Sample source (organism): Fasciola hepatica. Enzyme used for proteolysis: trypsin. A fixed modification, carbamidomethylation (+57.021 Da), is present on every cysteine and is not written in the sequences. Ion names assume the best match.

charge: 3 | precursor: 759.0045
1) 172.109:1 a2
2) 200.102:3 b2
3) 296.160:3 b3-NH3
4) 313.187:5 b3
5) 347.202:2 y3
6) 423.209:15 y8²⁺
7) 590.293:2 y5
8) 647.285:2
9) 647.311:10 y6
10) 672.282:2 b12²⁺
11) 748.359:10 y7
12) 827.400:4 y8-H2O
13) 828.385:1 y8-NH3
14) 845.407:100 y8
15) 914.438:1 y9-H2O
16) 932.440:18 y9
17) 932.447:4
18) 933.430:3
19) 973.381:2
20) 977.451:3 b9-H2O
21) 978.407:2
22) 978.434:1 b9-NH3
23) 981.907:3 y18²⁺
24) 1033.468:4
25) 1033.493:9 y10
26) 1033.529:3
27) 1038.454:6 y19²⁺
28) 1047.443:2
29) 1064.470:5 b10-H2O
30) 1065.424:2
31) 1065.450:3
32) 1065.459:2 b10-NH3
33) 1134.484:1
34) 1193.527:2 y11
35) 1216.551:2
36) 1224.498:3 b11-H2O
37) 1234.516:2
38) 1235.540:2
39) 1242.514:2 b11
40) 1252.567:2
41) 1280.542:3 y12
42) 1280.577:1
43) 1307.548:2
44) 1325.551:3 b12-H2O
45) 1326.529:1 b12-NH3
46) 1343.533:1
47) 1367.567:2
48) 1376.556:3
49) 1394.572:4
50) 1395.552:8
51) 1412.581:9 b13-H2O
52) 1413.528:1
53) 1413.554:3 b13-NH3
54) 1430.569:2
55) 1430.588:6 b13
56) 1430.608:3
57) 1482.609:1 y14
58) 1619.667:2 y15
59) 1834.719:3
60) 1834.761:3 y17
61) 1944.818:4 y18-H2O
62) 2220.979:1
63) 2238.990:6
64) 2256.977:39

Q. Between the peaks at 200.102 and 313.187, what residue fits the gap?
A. A residue mass of 113.084, that of leucine or isoleucine (L/I), matches the observed gap of 113.085.

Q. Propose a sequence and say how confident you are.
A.
  QAIQSQHSDSCTSPTGNETAR [0.99]

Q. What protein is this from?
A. Programmed cell death 6-interacting protein (D915_006038, A0A4E0RX62), residues 464 to 484.